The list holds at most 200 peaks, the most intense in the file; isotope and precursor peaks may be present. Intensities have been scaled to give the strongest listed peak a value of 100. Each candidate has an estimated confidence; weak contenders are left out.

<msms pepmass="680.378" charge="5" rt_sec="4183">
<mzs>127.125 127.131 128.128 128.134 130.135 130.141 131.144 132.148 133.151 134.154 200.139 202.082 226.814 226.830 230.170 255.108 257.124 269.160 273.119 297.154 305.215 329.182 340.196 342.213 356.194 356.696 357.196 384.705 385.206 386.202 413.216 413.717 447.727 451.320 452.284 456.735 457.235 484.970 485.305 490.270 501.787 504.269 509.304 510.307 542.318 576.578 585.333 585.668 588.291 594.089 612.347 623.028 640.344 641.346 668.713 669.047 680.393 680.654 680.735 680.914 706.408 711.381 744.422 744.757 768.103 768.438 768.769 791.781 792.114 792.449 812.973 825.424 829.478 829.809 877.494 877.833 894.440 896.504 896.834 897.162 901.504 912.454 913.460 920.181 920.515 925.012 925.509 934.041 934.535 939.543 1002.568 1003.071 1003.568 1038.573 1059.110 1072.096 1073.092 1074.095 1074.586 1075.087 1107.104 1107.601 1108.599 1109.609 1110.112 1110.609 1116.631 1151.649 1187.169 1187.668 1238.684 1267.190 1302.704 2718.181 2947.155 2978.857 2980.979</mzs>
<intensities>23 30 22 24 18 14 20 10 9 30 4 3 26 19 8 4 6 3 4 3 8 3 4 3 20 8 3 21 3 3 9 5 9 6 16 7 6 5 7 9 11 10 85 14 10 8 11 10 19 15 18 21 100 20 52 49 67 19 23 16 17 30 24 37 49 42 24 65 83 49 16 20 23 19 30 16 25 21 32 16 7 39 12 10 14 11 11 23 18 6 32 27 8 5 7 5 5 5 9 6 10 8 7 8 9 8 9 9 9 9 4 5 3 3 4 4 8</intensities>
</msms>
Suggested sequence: [TMTpro]-FGMAGGSIAANIHLEGDK[TMTpro]K[TMTpro]PMQGR
Match confidence: very high
Mods: a TMTpro tag on the N-terminus, a TMTpro tag on K18 and a TMTpro tag on K19 | Calculated mass: 3396.8580 Da | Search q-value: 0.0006 | Observed mass: 3396.854 Da | Order not fixed by the main ion series: G16-D17, P20-R24
Labelled peaks: tag reporter at 127.125, tag reporter at 127.131, tag reporter at 128.128, tag reporter at 128.134, tag reporter at 130.135, tag reporter at 130.141, tag reporter at 131.144, tag reporter at 132.148, tag reporter at 133.151, tag reporter at 134.154, int GGS at 202.082, int AAN at 257.124, int AGGS at 273.119, tag ion at 305.215, int GSIA at 329.182, b1 at 452.284, y7+++ at 484.970, y7+++ isotope at 485.305, b2 at 509.304, b2 isotope at 510.307, y9+++ at 542.318, y10+++ at 585.333, y10+++ isotope at 585.668, y5 at 588.291, a3 at 612.347, y11+++ at 623.028, b3 at 640.344, b3 isotope at 641.346, y12+++ at 668.713, y12+++ isotope at 669.047, y13+++ at 706.408, b4 at 711.381, y14+++ at 744.422, y14+++ isotope at 744.757, y15+++ at 768.103, y15+++ isotope at 768.438, y15+++ 2nd isotope at 768.769, y16+++ at 791.781, y16+++ isotope at 792.114, y16+++ 2nd isotope at 792.449, y9++ at 812.973, b6 at 825.424, y17+++ at 829.478, y17+++ isotope at 829.809, y10++ at 877.494, b7-H2O at 894.440, y20+++ at 896.504, y20+++ isotope at 896.834, y20+++ 2nd isotope at 897.162, b7 at 912.454, b7 isotope at 913.460, y21+++ at 920.181, y21+++ isotope at 920.515, y11++ at 934.041, y11++ isotope at 934.535, y12++ at 1002.568, y12++ isotope at 1003.071, y12++ 2nd isotope at 1003.568, y13++ at 1059.110, y15++ at 1151.649, y16++ at 1187.169, y16++ isotope at 1187.668

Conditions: Protease used: trypsin. MS/MS acquired on Orbitrap Fusion Lumos.